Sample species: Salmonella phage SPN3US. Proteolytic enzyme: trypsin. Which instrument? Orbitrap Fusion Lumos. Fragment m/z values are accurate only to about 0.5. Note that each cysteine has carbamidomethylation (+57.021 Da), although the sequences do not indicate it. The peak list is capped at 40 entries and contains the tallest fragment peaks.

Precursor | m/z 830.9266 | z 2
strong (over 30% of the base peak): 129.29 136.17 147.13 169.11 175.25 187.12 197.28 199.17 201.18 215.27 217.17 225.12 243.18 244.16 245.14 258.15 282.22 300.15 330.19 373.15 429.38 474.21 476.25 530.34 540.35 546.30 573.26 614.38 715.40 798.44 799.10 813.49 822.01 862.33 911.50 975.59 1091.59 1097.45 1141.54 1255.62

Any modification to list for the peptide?
Yes, this peptide carries oxidation on M8.

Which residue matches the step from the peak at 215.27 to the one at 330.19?
Delta = 114.92; match: aspartate (D) (residue mass 115.03).

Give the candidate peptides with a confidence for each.
ITDEQVLM[Oxidation]TPEQLK - 99%

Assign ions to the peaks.
y(5) at 614.38 | b(2) at 215.27 | p-H2O++ at 822.01 | y(8) at 975.59 | y(6) at 715.40 | y(7) at 862.33 | y(1) at 147.13 | a(2) at 187.12 | b(3) at 330.19

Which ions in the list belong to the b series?
b2 and b3.

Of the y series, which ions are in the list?
y1, y5, y6, y7 and y8.

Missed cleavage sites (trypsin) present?
None present.

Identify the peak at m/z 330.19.
Peak m/z 330.19 -> b(3): the first 3 residues (ITD), charge 1+.